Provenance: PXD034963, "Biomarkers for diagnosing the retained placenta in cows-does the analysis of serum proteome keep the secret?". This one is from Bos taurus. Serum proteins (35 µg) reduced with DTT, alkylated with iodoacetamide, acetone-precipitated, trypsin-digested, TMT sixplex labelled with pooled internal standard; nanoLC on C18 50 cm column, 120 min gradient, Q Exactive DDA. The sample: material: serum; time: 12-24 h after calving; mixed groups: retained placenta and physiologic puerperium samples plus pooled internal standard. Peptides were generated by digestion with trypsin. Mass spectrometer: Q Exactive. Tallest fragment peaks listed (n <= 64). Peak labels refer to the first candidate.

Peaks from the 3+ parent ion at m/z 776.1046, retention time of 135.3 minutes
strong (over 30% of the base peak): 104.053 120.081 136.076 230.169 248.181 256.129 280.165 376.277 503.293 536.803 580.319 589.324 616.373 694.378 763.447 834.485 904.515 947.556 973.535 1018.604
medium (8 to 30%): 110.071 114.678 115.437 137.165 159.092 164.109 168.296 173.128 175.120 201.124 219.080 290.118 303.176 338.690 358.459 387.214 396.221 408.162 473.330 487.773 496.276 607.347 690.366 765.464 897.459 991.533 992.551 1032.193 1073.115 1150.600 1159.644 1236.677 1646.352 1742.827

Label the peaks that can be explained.
y1 +R (175.120) | y3 +GA (303.176) | y5 +SL (503.293) | y6 +L (616.373) | y7 +F (763.447) | y8 +A (834.485) | y9 +L (947.556) | y10 +A (1018.604) | y12 +SM (1236.677) | b3 +[+229.1629]-VMF (607.347) | b4 +S (694.378) | b6 +PL (904.515) | b7 +S (991.533) | b7-18 (973.535) | b9-18 (1159.644) | int LS-28 (173.128) | int LS (201.124) | int SM (219.080) | int SMA (290.118) | imm(M) (104.053) | imm(F) (120.081) | cleaved tag (230.169)

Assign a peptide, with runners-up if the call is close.
1. [+229.1629]-VMFSPLSVSMALAFLSLGAR - 99%

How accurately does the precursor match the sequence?
The expected m/z is 776.1003, making the error +5.5 ppm.

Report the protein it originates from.
Serpin A3-3 (SERPINA3-3, Q3ZEJ6), residues 67 to 86 (shared; other genes: 2).

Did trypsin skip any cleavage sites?
No.

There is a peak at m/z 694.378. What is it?
Ion: b4. m/z: 694.378. Corresponds to the first 4 residues (VMFS), charge 1+.